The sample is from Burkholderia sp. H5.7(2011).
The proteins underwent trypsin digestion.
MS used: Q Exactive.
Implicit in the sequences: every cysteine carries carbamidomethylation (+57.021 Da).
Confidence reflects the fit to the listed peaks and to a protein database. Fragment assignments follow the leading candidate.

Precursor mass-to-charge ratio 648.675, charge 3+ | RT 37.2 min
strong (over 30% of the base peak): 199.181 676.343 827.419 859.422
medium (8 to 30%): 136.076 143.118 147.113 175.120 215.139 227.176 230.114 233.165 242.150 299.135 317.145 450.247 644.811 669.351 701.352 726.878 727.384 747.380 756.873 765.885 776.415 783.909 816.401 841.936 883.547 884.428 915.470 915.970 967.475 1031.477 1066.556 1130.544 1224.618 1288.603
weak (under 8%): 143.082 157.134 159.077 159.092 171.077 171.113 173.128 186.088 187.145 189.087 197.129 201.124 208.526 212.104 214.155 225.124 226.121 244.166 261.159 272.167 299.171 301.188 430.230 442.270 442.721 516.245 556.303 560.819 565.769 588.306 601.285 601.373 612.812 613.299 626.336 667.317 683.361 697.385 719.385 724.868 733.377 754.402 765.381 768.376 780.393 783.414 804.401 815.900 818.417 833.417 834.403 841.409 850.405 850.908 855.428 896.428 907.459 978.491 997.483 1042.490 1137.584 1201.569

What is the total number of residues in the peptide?
Number of residues: 17.

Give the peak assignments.
175.120: y1 +R; 450.247: y3 +FQ; 676.343: y5 +PE; 747.380: y6 +A; 884.428: y7 +H; 442.721: y7^2; 1031.477: y8 +M[Oxidation]; 516.245: y8^2; 1130.544: y9 +V; 565.769: y9^2; 1201.569: y10 +A; 601.285: y10^2; 1288.603: y11 +S; 644.811: y11^2; 701.352: y12^2 +L; 765.381: y13^2 +Q; 815.900: y14^2 +T; 859.422: y15^2 +S; 915.970: y16^2 +I; 227.176: b2 +LI; 683.361: b13^2; 967.475: y8-CH4SO; 1137.584: y10-CH4SO; 1224.618: y11-CH4SO; 612.812: y11-CH4SO^2; 669.351: y12-CH4SO^2; 733.377: y13-CH4SO^2; 756.873: y13-NH3^2; 783.909: y14-CH4SO^2; 827.419: y15-CH4SO^2; 850.405: y15-H2O^2; 850.908: y15-NH3^2; 907.459: y16-NH3^2; 199.181: a2; 143.118: int. AV-CO; 159.077: int. SA; 171.077: int. ST-H2O; 171.113: int. AV; 173.128: int. IS-CO; 189.087: int. ST; 201.124: int. IS; 212.104: int. TQ-H2O; 214.155: int. QL-CO; 230.114: int. TQ; 242.150: int. QL; 299.135: int. STQ-H2O; 317.145: int. STQ; 430.230: int. ISTQ; 765.885: y13^2+i; 816.401: y14^2+i

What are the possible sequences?
LISTQLSAVM[Oxidation]HAPEFQR
Confidence: 0.99

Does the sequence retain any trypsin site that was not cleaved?
Zero missed sites.

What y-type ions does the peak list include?
y1, y3, y5, y6, y7, y8, y9, y10, y11, y12, y13, y14, y15 and y16.

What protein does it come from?
EvpB family type VI secretion protein (DM43_6207, A0AA88ZBJ0, Burkholderia cepacia), residues 77 to 93 (not unique: other genes encoding it, 2).